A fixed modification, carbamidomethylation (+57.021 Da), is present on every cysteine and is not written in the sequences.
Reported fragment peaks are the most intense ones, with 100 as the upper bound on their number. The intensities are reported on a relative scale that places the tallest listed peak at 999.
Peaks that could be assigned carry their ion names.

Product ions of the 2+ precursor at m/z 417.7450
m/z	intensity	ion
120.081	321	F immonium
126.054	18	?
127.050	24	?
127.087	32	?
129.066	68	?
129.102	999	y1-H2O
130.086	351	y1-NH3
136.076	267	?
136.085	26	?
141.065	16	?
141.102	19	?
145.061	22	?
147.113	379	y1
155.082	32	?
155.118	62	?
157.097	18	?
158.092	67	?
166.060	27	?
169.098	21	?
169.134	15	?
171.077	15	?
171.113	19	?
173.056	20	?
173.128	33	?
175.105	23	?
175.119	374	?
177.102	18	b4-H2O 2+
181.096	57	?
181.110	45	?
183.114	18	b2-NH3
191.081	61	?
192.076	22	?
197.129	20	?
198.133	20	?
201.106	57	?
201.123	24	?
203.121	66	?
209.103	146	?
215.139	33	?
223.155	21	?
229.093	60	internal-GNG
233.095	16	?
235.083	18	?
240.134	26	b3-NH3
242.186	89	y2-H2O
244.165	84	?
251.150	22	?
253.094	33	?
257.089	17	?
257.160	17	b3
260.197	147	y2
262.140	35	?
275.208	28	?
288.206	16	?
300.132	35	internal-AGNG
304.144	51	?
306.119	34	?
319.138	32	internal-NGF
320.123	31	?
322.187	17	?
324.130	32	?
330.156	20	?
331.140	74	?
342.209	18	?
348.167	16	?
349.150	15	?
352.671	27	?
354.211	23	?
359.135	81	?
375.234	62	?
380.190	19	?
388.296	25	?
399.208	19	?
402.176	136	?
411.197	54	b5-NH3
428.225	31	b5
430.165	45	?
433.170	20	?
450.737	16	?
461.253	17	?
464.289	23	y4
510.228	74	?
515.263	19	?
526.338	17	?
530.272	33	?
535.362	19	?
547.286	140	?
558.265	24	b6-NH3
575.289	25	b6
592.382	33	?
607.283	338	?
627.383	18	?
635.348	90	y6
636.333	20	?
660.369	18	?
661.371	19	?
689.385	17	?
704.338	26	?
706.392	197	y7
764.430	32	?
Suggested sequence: KAGNGFLK
Assignment confidence: 99%
Precursor error: -0.6 ppm; Explained intensity: 44%; Cleavages seen: 7 of 7; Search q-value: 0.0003; Protein: Uncharacterized protein (TDE_2439, Q73JP3); Species: Treponema denticola
Probable second peptide in the scan: AHDEENTAHIGDTVR/4 at m/z 416.95, with y1 175.119, b2 209.103, b3 324.130, y3 375.234, y5 547.286, y6 660.369

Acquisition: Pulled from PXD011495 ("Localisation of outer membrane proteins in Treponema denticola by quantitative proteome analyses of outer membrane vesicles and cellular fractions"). Sample species: Treponema denticola ATCC 35405. Experimental condition: strain: ATCC 35405. Proteins were subjected to digestion with trypsin. Note that the instrument was Q Exactive.